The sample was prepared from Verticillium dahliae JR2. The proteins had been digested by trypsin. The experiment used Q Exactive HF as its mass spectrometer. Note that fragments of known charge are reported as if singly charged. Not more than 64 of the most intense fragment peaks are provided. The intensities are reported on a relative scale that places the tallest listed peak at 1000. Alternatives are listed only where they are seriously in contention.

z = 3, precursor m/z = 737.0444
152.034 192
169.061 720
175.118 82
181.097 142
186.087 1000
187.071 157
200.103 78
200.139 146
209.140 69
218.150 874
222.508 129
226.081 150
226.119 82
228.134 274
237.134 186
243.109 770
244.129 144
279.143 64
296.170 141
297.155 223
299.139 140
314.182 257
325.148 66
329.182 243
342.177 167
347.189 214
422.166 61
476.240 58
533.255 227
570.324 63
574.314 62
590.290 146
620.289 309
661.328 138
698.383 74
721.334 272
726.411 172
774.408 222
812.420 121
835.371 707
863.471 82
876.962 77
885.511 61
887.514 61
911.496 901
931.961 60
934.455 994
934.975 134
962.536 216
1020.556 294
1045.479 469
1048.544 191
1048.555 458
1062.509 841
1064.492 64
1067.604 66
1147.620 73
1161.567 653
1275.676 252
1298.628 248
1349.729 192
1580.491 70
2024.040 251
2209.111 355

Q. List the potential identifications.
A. GQGVDKLNVHVQVNTSGEEAK, 0.99

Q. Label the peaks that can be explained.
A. 169.061 -> b2-NH3 | 186.087 -> b2 | 187.071 -> internal-GE | 200.139 -> y2-H2O | 209.140 -> internal-VH-CO | 218.150 -> y2 | 226.081 -> b3-NH3 | 228.134 -> internal-LN | 237.134 -> internal-VH | 243.109 -> b3 | 244.129 -> internal-DK | 314.182 -> a4 | 325.148 -> b4-NH3 | 329.182 -> y3-H2O | 342.177 -> b4 | 347.189 -> y3 | 476.240 -> y4 | 533.255 -> y5 | 574.314 -> b11++ | 620.289 -> y6 | 698.383 -> b7 | 721.334 -> y7 | 812.420 -> b8 | 835.371 -> y8 | 876.962 -> y16++ | 911.496 -> b9 | 931.961 -> b18++ | 934.455 -> y9 | 1020.556 -> a10 | 1045.479 -> y10-NH3 | 1048.555 -> b10 | 1062.509 -> y10 | 1147.620 -> b11 | 1161.567 -> y11 | 1275.676 -> b12 | 1298.628 -> y12 | 2024.040 -> y19 | 2209.111 -> precursor